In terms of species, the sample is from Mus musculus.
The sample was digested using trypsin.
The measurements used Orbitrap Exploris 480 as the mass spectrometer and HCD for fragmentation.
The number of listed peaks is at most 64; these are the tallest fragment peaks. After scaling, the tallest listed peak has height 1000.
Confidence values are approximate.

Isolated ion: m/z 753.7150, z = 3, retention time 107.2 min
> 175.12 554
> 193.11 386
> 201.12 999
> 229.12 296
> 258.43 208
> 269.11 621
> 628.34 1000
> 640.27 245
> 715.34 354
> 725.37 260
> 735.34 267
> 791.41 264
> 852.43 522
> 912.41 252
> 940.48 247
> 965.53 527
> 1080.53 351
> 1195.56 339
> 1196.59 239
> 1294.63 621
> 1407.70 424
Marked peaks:
1080.53  y9
1195.56  y10 +D
1407.70  y12 +LV
269.11  b2 +HM
640.27  b5 +IEE
852.43  b7 +IV
965.53  b8 +L
1294.63  b11 +VDD
735.34  b6-H2O
Interpretation: HMIEEIVLVDDASERDFLK
Confidence: high
Other candidates: none in contention
Formula: C99H159N25O33S | Calculated monoisotopic mass: 2258.1253 Da | Error: -0.9 ppm | Bonds covered: 7 of 18 | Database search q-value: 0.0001 | Observed mass: 2258.123 Da | Stretches of unproven order: H1-M2, I3-E5, I6-V7, A12-K19